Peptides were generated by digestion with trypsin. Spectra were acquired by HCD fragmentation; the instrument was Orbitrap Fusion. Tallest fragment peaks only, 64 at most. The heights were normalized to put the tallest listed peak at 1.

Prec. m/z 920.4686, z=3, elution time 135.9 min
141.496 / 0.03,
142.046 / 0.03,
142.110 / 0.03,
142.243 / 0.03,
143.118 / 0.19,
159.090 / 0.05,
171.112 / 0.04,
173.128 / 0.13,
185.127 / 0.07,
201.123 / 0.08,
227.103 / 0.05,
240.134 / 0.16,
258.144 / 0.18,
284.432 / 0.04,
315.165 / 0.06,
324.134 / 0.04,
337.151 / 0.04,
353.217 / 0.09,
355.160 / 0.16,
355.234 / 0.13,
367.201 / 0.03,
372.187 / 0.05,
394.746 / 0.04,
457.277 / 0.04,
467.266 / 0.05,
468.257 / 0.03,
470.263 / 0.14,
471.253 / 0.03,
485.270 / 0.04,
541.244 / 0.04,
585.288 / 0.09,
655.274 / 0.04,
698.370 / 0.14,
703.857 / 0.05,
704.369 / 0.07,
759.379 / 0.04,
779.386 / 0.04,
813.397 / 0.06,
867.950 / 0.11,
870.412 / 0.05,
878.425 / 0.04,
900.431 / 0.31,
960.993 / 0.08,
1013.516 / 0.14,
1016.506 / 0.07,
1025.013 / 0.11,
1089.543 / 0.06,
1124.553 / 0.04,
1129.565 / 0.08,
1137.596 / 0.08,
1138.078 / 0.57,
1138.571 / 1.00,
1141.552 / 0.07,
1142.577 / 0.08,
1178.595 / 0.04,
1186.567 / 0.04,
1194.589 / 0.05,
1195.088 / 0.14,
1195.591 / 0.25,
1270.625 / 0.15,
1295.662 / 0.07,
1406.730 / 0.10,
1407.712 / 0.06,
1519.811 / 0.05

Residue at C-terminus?
Arginine, written R.

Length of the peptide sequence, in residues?
Length: 24 residues.

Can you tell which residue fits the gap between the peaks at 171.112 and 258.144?
It works out to 87.032, which fits serine (S) (residue mass 87.032).

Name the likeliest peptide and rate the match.
  GISLNPEQWSQLK[Label:13C(6)15N(2)]EQISDIDDAVR[Label:13C(6)15N(4)]	99%

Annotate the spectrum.
143.118 = a2, 159.090 = immonium W, 171.112 = b2, 173.128 = internal IS-CO, 185.127 = y1, 201.123 = internal IS, 227.103 = internal PE, 240.134 = b3-H2O, 258.144 = b3, 315.165 = internal SLN, 337.151 = internal PEQ-H2O, 353.217 = b4-H2O, 355.160 = internal PEQ, 355.234 = y3, 457.277 = a5, 467.266 = b5-H2O, 470.263 = y4, 485.270 = b5, 541.244 = internal PEQW, 585.288 = y5, 698.370 = y6, 703.857 = y12++, 813.397 = y7, 867.950 = y15++, 900.431 = y8, 960.993 = y16++, 1013.516 = y9, 1016.506 = y17-NH3++, 1025.013 = y17++, 1089.543 = y18++, 1124.553 = y10-NH3, 1129.565 = y19-NH3++, 1138.078 = y19++, 1138.571 = y19++ M+1, 1141.552 = y10, 1186.567 = y20-NH3++, 1194.589 = b21-NH3++, 1195.088 = y20++, 1195.591 = y20++ M+1, 1270.625 = y11, 1406.730 = y12, 1519.811 = y13